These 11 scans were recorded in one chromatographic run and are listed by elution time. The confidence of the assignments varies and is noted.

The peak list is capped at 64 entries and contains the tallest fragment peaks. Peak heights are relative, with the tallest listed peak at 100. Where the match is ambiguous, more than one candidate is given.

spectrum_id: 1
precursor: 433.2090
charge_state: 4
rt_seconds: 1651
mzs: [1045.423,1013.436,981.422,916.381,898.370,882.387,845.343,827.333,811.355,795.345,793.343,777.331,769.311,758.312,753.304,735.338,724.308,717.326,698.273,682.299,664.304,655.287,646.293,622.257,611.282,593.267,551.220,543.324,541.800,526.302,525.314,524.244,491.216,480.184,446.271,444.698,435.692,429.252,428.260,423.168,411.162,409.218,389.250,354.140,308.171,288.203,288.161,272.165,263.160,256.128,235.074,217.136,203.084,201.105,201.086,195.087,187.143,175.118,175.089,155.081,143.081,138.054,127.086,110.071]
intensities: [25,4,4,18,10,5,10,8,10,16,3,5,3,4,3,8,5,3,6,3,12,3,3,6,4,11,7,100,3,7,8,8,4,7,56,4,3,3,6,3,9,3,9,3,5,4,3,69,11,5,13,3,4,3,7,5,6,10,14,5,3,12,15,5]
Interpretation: AM[Dioxidation]IGHTDSAEAAPGTIR
Conf.: good
Runners-up: -
Elemental formula: C70H116N22O27S; Cleavages seen: 10 of 16; Species: Homo sapiens; Neutral mass: 1728.807 Da
Identified fragments: 175.12 y_1; 288.20 y_2; 389.25 y_3; 446.27 y_4; 543.32 y_5; 272.17 y_5^2+; 235.07 b_2; 758.31 b_7; 845.34 b_8; 916.38 b_9; 1045.42 b_10; 428.26 y_4-H2O; 525.31 y_5-H2O; 526.30 y_5-NH3; 263.16 y_5-H2O^2+; 827.33 b_8-H2O; 898.37 b_9-H2O; 127.09 int. PG-CO; 143.08 int. AA; 155.08 int. PG; 195.09 int. GH; 201.09 int. AE; 256.13 int. PGT; 308.17 int. IGH; 354.14 int. HTD; 409.22 int. IGHT; 411.16 int. GHTD; 110.07 imm H

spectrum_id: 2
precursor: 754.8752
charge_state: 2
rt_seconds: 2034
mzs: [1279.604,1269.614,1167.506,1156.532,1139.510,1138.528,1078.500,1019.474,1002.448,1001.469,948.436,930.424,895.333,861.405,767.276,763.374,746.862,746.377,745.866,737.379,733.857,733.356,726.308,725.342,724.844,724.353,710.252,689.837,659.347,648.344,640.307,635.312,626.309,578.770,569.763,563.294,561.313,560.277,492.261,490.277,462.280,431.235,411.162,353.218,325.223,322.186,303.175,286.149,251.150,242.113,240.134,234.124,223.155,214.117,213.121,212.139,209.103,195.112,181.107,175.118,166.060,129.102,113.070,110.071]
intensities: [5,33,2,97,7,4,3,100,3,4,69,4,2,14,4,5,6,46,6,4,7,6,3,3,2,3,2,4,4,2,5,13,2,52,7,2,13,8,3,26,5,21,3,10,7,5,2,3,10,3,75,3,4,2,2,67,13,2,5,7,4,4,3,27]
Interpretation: [Delta:H(2)C(2)]-NVIHASDSVEGAQR
Conf.: good
Runners-up: -
Cleavages seen: 11 of 13; Species: Homo sapiens; Neutral mass: 1507.736 Da
Identified fragments: 175.12 y_1; 303.18 y_2; 431.24 y_4; 560.28 y_5; 659.35 y_6; 746.38 y_7; 861.41 y_8; 948.44 y_9; 1019.47 y_10; 1156.53 y_11; 578.77 y_11^2+; 1269.61 y_12; 635.31 y_12^2+; 240.13 b_2; 353.22 b_3; 490.28 b_4; 561.31 b_5; 648.34 b_6; 763.37 b_7; 286.15 y_2-NH3; 930.42 y_9-H2O; 1001.47 y_10-H2O; 1002.45 y_10-NH3; 1138.53 y_11-H2O; 1139.51 y_11-NH3; 569.76 y_11-H2O^2+; 626.31 y_12-H2O^2+; 113.07 a_1; 212.14 a_2; 325.22 a_3; 462.28 a_4; 745.87 p-H2O^2+; 181.11 int. HA-CO; 209.10 int. HA; 223.16 int. IH-CO; 251.15 int. IH; 322.19 int. IHA; 411.16 int. HASD; 110.07 imm H

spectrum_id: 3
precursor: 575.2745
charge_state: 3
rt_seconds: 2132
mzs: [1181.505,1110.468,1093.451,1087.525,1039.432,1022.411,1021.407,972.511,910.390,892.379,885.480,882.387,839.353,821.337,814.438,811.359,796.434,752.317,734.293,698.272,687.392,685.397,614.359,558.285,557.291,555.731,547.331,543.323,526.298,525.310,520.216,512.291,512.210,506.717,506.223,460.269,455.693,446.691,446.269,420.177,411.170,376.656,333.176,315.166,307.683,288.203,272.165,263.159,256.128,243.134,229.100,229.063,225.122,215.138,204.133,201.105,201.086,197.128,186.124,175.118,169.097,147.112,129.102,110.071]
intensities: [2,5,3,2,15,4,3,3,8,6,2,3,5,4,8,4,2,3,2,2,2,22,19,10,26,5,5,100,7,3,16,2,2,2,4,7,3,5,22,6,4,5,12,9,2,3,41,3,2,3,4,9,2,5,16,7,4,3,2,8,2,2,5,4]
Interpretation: ESQETNWFSAPSALR at M+1
Conf.: good
Runners-up: -
Elemental formula: C75H111N21O26; Cleavages seen: 6 of 14; Species: Homo sapiens; Neutral mass: 1722.802 Da (M+1 peak)
Identified fragments: 175.12 y_1; 288.20 y_2; 446.27 y_4; 543.32 y_5; 272.17 y_5^2+; 614.36 y_6; 307.68 y_6^2+; 1022.41 b_8; 525.31 y_5-H2O; 526.30 y_5-NH3; 263.16 y_5-H2O^2+; 169.10 int. AP; 256.13 int. SAP

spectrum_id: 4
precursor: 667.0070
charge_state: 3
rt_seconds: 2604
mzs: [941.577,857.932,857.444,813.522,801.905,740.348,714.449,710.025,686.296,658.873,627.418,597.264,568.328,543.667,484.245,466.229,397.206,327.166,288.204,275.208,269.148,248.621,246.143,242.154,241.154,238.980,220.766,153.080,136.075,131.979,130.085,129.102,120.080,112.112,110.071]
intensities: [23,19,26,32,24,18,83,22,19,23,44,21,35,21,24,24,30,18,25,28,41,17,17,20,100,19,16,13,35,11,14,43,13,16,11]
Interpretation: [Delta:H(2)C(2)]-ELQSMADQEQVSPAAIKK
Conf.: tentative
Runners-up: -
Neutral mass: 1997.999 Da
Identified fragments: 275.21 y_2; 627.42 y_6; 714.45 y_7; 813.52 y_8; 941.58 y_9; 801.91 y_15^2+; 269.15 b_2; 397.21 b_3; 484.25 b_4; 129.10 y_1-H2O; 130.09 y_1-NH3; 857.44 y_16-NH3^2+; 466.23 b_4-H2O; 597.26 b_5-H2O; 241.15 a_2; 327.17 int. SPAA

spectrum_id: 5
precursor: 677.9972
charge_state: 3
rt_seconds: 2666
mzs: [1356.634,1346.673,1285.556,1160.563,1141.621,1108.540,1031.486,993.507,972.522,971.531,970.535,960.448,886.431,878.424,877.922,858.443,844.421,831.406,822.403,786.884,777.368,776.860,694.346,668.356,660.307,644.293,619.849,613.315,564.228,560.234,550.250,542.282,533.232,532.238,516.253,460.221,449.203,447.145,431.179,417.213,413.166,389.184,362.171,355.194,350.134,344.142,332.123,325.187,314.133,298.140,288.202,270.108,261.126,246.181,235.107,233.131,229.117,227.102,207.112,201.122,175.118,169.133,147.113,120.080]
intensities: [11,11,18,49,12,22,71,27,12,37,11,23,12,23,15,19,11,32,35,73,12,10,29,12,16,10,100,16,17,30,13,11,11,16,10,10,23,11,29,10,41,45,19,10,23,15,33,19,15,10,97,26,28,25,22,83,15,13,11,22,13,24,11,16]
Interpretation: unidentified
Neutral mass: 2030.970 Da

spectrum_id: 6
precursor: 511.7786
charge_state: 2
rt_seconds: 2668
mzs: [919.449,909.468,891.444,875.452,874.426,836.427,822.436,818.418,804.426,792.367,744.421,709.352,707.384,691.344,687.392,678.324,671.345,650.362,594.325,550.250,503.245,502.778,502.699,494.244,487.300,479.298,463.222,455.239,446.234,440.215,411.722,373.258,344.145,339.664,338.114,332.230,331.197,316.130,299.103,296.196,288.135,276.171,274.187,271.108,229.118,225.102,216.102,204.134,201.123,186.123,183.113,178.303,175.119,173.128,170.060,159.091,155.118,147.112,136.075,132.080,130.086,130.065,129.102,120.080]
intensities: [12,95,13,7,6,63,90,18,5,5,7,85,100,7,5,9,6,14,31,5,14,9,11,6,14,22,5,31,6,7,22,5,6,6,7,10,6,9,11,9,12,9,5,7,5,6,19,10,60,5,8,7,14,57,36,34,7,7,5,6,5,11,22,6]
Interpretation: LSLDDFKGK
Conf.: firm
Runners-up: -
Elemental formula: C46H75N11O15; Cleavages seen: 8 of 8; Species: Homo sapiens; Neutral mass: 1021.543 Da
Identified fragments: 147.11 y_1; 204.13 y_2; 332.23 y_3; 479.30 y_4; 594.33 y_5; 709.35 y_6; 822.44 y_7; 411.72 y_7^2+; 909.47 y_8; 455.24 y_8^2+; 201.12 b_2; 129.10 y_1-H2O; 130.09 y_1-NH3; 186.12 y_2-H2O; 691.34 y_6-H2O; 804.43 y_7-H2O; 446.23 y_8-H2O^2+; 183.11 b_2-H2O; 296.20 b_3-H2O; 173.13 a_2; 502.78 p-H2O^2+; 229.12 int. LD; 276.17 int. FK; 344.15 int. LDD; 120.08 imm F

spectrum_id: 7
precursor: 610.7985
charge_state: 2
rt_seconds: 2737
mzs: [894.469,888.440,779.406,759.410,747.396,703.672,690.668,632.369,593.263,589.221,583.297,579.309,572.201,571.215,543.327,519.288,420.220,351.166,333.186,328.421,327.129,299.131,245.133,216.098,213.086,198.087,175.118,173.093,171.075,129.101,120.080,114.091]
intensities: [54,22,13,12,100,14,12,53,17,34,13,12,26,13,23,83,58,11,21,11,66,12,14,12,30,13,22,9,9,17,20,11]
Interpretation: [Delta:H(2)C(2)]-EGNFDIVSGTR
Conf.: good
Runners-up: -
Cleavages seen: 8 of 10; Species: Homo sapiens; Neutral mass: 1219.582 Da
Identified fragments: 175.12 y_1; 333.19 y_3; 420.22 y_4; 519.29 y_5; 632.37 y_6; 747.40 y_7; 894.47 y_8; 213.09 b_2; 327.13 b_3; 589.22 b_5; 571.22 b_5-H2O; 572.20 b_5-NH3; 299.13 a_3; 120.08 imm F

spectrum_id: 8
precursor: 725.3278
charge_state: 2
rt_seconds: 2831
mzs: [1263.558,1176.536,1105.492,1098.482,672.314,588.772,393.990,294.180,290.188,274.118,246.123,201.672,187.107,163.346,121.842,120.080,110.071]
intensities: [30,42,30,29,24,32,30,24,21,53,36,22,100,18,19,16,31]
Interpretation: SWADGGQHSSIHPA
Conf.: tentative
Runners-up: -
Neutral mass: 1448.641 Da
Identified fragments: 187.11 y_2; 1105.49 y_11; 1176.54 y_12; 588.77 y_12^2+; 274.12 b_2; 1263.56 b_12; 246.12 a_2; 110.07 imm H

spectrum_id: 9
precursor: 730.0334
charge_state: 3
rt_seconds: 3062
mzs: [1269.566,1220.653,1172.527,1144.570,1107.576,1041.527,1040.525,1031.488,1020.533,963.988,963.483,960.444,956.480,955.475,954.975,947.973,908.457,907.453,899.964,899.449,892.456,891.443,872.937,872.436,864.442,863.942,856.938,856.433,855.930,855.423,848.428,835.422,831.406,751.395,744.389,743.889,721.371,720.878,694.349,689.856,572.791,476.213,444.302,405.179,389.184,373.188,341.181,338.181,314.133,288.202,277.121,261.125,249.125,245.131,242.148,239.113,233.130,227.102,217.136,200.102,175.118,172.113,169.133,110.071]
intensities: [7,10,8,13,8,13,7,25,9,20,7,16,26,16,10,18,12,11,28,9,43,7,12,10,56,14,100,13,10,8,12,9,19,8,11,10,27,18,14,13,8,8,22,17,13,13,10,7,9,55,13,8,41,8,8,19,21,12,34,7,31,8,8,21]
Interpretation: M[Dioxidation]LQAPESVLAEHYQDLRR
Conf.: tentative
Runners-up: -
Neutral mass: 2187.078 Da
Identified fragments: 175.12 y_1; 444.30 y_3; 743.89 y_12^2+; 856.94 y_14^2+; 892.46 y_15^2+; 956.48 y_16^2+; 277.12 b_2; 405.18 b_3; 476.21 b_4; 848.43 y_14-NH3^2+; 947.97 y_16-NH3^2+; 249.13 a_2; 314.13 int. PES; 110.07 imm H; 744.39 y_12^2+ M+1

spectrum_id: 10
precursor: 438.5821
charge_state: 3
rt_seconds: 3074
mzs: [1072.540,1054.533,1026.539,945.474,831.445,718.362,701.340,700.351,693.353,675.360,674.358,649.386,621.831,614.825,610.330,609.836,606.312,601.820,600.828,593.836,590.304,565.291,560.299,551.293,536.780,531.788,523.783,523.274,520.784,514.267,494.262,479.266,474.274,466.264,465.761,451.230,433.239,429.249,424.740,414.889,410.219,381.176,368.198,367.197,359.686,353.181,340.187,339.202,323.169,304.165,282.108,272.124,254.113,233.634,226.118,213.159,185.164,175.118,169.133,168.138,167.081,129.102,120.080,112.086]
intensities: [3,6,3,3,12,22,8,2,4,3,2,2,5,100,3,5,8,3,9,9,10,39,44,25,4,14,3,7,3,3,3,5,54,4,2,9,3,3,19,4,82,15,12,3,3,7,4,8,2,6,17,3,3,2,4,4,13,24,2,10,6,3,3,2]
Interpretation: not identified
Neutral mass: 1312.724 Da

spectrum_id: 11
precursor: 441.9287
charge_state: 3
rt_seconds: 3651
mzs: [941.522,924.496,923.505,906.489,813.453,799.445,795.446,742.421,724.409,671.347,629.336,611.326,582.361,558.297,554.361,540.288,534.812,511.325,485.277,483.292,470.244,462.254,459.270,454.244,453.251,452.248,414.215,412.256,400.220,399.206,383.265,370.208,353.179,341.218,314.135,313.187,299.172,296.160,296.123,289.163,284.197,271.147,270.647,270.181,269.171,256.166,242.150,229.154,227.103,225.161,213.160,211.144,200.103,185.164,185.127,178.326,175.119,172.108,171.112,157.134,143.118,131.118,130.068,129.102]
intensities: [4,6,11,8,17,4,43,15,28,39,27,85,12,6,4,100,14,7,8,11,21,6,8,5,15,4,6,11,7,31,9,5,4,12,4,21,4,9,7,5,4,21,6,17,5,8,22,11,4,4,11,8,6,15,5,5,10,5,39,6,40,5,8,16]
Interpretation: VAVLQALAST[Dehydrated]VNR
Conf.: fair
Runners-up: VAVLQALAS[Dehydrated]TVNR, speculative
Too few site-determining ions to place the modification firmly.
Species: Homo sapiens; Neutral mass: 1322.764 Da
Identified fragments, taking the likeliest candidate: 175.12 y_1; 289.16 y_2; 558.30 y_5; 629.34 y_6; 742.42 y_7; 813.45 y_8; 941.52 y_9; 171.11 b_2; 270.18 b_3; 383.27 b_4; 511.33 b_5; 582.36 b_6; 453.25 y_4-H2O; 454.24 y_4-NH3; 540.29 y_5-H2O; 270.65 y_5-H2O^2+; 611.33 y_6-H2O; 724.41 y_7-H2O; 795.45 y_8-H2O; 923.51 y_9-H2O; 924.50 y_9-NH3; 462.25 y_9-H2O^2+; 143.12 a_2; 554.36 a_6; 157.13 int. AL-CO; 172.11 int. QA-CO; 185.13 int. AL; 185.16 int. VL-CO; 200.10 int. QA; 213.16 int. VL; 242.15 int. LQ; 256.17 int. ALA; 284.20 int. AVL; 313.19 int. LQA; 341.22 int. VLQ; 412.26 int. AVLQ

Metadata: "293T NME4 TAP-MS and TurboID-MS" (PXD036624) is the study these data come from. In terms of species, the sample is from Homo sapiens. Recorded for this sample: strain: HEK293T; material: cells; treatment: bait: NME4. Protease used: trypsin. Mass spectrometer Q Exactive HF, fragmentation HCD.